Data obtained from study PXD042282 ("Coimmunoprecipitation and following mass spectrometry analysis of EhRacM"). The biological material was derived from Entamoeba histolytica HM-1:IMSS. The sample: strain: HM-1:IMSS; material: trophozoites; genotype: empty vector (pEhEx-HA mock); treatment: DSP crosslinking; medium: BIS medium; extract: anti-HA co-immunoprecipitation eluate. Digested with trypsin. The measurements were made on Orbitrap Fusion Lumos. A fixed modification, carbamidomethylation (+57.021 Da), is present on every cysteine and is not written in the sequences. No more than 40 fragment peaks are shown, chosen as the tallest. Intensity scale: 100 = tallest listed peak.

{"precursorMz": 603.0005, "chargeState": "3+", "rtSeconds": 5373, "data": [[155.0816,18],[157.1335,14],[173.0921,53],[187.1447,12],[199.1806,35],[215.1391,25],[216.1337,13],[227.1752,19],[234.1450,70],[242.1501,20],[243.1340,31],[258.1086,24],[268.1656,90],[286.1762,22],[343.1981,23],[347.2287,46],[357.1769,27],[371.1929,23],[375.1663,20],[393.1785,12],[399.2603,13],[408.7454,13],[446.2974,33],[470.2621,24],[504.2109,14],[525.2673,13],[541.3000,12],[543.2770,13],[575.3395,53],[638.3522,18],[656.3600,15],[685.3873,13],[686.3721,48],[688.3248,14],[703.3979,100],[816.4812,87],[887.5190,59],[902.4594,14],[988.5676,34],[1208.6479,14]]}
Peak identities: 155.0816: b2-H2O, 173.0921: b2, 199.1806: int. II-CO, 215.1391: y4-NH3^2, 216.1337: y2-H2O, 227.1752: int. II, 234.1450: y2, 242.1501: int. LQ, 243.1340: int. IE, 258.1086: int. QE, 268.1656: b3-H2O, 286.1762: b3, 343.1981: y6-H2O^2, 347.2287: y3, 357.1769: int. QEV, 371.1929: int. LQE, 393.1785: int. AGYT, 399.2603: b4, 408.7454: y7^2, 446.2974: y4, 470.2621: int. LQEV, 575.3395: y5, 638.3522: b7-H2O, 656.3600: b7, 685.3873: y6-H2O, 686.3721: y6-NH3, 703.3979: y6, 816.4812: y7, 887.5190: y8, 902.4594: b9-H2O, 988.5676: y9, 1208.6479: y11
Peptide candidates:
* ATIIEAGYTALQEVISK - almost certain
Error: +1.2 ppm | Intensity explained: 91% | Protein match: Peptidase, putative (EHI_175020, C4LZM7) | Location: 171-187 | Species: Entamoeba histolytica | Order taken from the database: A1-T2, E5-A6, S16-K17